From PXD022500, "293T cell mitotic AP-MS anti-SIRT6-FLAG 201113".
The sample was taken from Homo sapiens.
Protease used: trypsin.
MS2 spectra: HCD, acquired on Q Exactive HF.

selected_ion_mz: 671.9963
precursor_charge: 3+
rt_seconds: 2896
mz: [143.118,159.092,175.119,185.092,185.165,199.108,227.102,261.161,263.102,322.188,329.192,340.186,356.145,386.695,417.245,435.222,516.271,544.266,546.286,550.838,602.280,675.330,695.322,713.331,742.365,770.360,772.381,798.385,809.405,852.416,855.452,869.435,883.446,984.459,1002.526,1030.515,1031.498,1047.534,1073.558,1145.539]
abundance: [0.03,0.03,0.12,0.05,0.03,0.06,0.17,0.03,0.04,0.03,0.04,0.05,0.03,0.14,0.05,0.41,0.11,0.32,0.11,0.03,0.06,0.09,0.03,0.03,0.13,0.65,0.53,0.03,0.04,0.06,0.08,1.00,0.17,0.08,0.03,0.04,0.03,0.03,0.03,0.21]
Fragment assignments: 175.119 y1; 417.245 y3; 546.286 y4; 675.330 y5; 772.381 y6; 386.695 y6^2+; 869.435 y7; 435.222 y7^2+; 984.459 y8; 770.360 b7; 883.446 b8; 1030.515 b9; 1145.539 b10; 852.416 y7-NH3; 356.145 b3-H2O; 199.108 internal PE-CO; 227.102 internal PE; 261.161 internal IF; 263.102 internal FD; 340.186 internal LPE; 602.280 internal PEIFD; 695.322 internal PPEELE
Best match: (fo)-GKC(cam)GLPEIFDPPEELER
Estimated confidence: probable, 85%
Runners-up: anything else (outside chance, 15%)
Mods: formylation on the N-terminus and carbamidomethylation on C3; Molecular formula: C88H136N22O30S; Theoretical neutral mass: 2012.9513 Da; Precursor error: +7.8 ppm; Intensity explained: 79%; Bond coverage: 9 of 16; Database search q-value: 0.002; Source protein: NAD-dependent protein deacylase sirtuin-6 (SIRT6, Q8N6T7); Protein's organism: Homo sapiens; Residues the ladder does not order: G1-E7, L15-E16